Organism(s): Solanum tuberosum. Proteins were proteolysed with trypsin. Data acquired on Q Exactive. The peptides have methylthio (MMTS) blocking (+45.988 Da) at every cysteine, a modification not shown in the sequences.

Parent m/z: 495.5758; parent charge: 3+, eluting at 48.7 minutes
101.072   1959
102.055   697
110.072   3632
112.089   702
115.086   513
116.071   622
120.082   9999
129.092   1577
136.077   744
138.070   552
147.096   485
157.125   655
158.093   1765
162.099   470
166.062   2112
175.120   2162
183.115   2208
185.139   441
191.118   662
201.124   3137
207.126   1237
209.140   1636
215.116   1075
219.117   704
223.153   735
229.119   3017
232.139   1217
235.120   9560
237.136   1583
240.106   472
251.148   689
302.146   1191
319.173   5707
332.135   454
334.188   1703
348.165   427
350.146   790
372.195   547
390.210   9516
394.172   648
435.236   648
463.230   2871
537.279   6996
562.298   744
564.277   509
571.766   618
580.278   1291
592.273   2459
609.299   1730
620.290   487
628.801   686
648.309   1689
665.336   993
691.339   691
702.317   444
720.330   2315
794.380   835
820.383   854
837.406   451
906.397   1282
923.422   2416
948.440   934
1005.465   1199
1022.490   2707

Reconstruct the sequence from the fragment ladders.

Precursor record: m/z 495.5758 | charge 3+ | neutral mass 1483.706 Da.

Starting from water plus a proton (19.018), the y series reads from the C-terminus:
y1 175.120: +156.102 = R
y2 232.139: +57.019 = G
y3 319.173: +87.034 = S
y4 390.210: +71.037 = A
y5 537.279: +147.069 = F
y6 665.336: +128.057 = Q
y7 794.380: +129.044 = E
y8 923.422: +129.042 = E
y9 1022.490: +99.068 = V
Remaining mass between the last y ion and MH+: 462.22 = residues left unassigned

Start at 1.007 (a proton) and follow the b series from the N-terminus:
b2 229.119: +228.112 = a gap that fits D + L/I, or E + V, or M + P (order open)
b4 463.230: +234.111 = a gap that fits A + Y, or F + S, or H + P (order open)
b5 562.298: +99.068 = V
b6 691.339: +129.041 = E
b7 820.383: +129.044 = E
b8 948.440: +128.057 = Q

Partial sequence: <gap 228.112><gap 234.111>VEEQFASGR.

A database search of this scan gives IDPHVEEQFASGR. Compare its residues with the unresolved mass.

- ID: calculated 228.111, observed 228.112
- PH: calculated 234.112, observed 234.111
Peptide mass: 1483.706 Da (calculated).

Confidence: 0.99
Labelled peaks: 175.120: y1, 232.139: y2, 319.173: y3, 390.210: y4, 537.279: y5, 665.336: y6, 794.380: y7, 923.422: y8, 1022.490: y9, 580.278: y10 2+, 628.801: y11 2+, 229.119: b2, 463.230: b4, 562.298: b5, 691.339: b6, 820.383: b7, 948.440: b8, 158.093: y1-NH3, 215.116: y2-NH3, 302.146: y3-NH3, 372.195: y4-H2O, 648.309: y6-NH3, 906.397: y8-NH3, 1005.465: y9-NH3, 571.766: y10-NH3 2+, 620.290: y11-NH3 2+, 201.124: a2, 435.236: a4, 207.126: internal PH-CO, 209.140: internal HV-CO, 235.120: internal PH, 237.136: internal HV, 334.188: internal PHV, 350.146: internal DPH, 592.273: internal PHVEE, 720.330: internal PHVEEQ, 101.072: imm Q, 102.055: imm E, 110.072: imm H, 120.082: imm F